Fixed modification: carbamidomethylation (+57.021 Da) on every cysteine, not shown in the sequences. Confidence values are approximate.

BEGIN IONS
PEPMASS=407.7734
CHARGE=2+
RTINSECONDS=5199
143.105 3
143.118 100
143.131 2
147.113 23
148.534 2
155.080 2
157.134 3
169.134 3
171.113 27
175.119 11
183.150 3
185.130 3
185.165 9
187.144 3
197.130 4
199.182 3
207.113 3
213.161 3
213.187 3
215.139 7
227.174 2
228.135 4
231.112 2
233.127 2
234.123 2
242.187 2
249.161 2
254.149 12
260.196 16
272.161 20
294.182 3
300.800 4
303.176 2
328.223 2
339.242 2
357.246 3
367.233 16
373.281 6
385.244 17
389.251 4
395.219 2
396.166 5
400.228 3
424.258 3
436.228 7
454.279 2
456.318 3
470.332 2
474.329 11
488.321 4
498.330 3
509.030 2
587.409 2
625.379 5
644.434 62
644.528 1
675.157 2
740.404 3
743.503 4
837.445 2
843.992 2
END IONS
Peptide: AVGITLIK
ID confidence: very high
Molecular formula: C38H71N9O10; Error: -0.2 ppm; Share of listed intensity explained: 71%; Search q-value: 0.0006; Order not fixed by the main ion series: none
Peaks accounted for: a2 143.12; y1 147.11; b2 171.11; int(IT-CO) 187.14; int(IT-H2O) 197.13; int(LI-CO) 199.18; int(IT) 215.14; int(LI) 227.17; b3 228.14; y2-H2O 242.19; int(GIT-H2O) 254.15; y2 260.20; int(GIT) 272.16; int(ITL) 328.22; y3 373.28; int(GITL) 385.24; b5-H2O 424.26; y4-H2O 456.32; y4 474.33; y5 587.41; y6 644.43; y7 743.50
Further peaks fit a co-eluting peptide: GLLVPDHVITR, charge 3, m/z 407.24; its peaks: y1 175.12; y3 389.25; y4 488.32; y5 625.38; y6 740.40

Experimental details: The specimen is from Rattus norvegicus. Proteins were digested with trypsin. Fragmentation by HCD; spectra measured on Q Exactive.